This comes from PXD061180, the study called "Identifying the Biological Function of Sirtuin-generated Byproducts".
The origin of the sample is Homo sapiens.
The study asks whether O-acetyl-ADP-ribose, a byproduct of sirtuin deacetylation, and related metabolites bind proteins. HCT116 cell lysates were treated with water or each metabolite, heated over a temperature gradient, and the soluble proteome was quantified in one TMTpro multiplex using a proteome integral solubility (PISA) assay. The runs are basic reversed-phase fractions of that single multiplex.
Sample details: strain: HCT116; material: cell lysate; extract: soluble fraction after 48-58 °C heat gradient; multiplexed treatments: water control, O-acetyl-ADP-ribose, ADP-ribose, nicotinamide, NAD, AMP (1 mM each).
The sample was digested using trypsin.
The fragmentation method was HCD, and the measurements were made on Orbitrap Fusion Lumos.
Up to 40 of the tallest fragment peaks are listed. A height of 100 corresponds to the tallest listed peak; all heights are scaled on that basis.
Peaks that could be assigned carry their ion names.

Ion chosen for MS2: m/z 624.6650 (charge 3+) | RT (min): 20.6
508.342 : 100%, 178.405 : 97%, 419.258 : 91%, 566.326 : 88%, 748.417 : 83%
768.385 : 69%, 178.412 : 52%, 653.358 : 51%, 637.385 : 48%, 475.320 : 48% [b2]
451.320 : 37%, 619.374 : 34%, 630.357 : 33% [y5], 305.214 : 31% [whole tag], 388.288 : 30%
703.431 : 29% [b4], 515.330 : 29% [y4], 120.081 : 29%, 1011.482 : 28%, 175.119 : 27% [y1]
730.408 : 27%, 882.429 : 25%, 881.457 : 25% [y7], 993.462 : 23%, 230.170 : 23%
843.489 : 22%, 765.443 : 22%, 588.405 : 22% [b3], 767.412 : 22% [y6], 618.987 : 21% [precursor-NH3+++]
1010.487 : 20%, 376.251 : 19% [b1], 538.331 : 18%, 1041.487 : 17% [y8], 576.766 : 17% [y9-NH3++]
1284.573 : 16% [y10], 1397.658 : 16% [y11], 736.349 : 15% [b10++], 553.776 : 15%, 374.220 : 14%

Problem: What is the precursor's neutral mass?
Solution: 1870.973 Da = 3 × (m/z − 1.00728).

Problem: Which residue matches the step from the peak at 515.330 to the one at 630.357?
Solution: Spacing 115.027 -> aspartate (D), residue mass 115.027.

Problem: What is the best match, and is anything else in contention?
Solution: (+304.21)-AVIDQC(+57.02)NHDNILR, firm